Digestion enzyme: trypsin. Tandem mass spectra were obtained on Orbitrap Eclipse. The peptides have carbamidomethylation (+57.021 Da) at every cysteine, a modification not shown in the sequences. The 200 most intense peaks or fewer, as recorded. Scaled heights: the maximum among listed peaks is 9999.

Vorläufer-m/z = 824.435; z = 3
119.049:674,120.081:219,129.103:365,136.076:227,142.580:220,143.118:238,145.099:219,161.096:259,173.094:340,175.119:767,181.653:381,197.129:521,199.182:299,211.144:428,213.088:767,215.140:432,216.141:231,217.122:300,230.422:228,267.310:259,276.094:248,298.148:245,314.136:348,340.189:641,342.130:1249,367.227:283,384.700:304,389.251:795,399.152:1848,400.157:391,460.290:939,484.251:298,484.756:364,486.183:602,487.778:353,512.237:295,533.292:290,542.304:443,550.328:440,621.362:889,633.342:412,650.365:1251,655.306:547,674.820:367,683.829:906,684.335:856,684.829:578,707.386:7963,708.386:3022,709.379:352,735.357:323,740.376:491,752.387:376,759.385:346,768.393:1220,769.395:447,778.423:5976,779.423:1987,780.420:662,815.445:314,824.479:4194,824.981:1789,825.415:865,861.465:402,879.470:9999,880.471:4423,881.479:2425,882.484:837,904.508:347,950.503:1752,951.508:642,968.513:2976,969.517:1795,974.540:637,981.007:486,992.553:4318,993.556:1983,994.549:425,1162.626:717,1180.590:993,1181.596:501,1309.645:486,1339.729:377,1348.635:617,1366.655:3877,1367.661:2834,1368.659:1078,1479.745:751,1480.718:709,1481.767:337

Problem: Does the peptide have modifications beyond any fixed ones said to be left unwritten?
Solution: Yes. Modification entry: oxidation on M7 and oxidation to kynurenine on W19.

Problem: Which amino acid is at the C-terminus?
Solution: Arginine (R).

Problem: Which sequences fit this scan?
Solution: LPEPLAM[+15.9949]LSPDEGLLTAGW[+3.9949]ATLR, probability 90%

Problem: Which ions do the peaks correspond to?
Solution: 175.119 y1, 389.251 y3, 460.290 y4, 650.365 y5, 707.386 y6, 778.423 y7, 879.470 y8, 992.553 y9, 752.387 y14++, 211.144 b2, 340.189 b3, 550.328 b5, 621.362 b6, 768.393 b7, 968.513 b9, 1180.590 b11, 1309.645 b12, 1366.655 b13, 1479.745 b14, 633.342 y5-NH3, 861.465 y8-H2O, 974.540 y9-H2O, 487.778 y9-H2O++, 950.503 b9-H2O, 1348.635 b13-H2O, 145.099 internal-TA-CO, 173.094 internal-TA, 197.129 internal-LT-H2O, 213.088 internal-PD, 215.140 internal-LT, 342.130 internal-PDE, 399.152 internal-PDEG, 512.237 internal-PDEGL, 542.304 internal-PLAM[+15.9949]L, 400.157 internal-PDEG isotope, 708.386 y6 isotope, 769.395 b7 isotope, 779.423 y7 isotope, 780.420 y7 2nd isotope, 880.471 y8 isotope, 881.479 y8 2nd isotope, 882.484 y8 3rd isotope, 951.508 b9-H2O isotope, 969.517 b9 isotope, 993.556 y9 isotope, 1181.596 b11 isotope, 1367.661 b13 isotope, 1368.659 b13 2nd isotope

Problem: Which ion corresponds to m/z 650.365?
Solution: m/z 650.365 is due to y5, that is, the last 5 residues (WATLR), charge 1+.

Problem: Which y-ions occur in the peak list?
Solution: y1, y3, y4, y5, y6, y7, y8, y9 and y14.

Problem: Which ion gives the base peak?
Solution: The peak at m/z 879.470 is the ion y8, which here means the last 8 residues (TAGWATLR), charge 1+.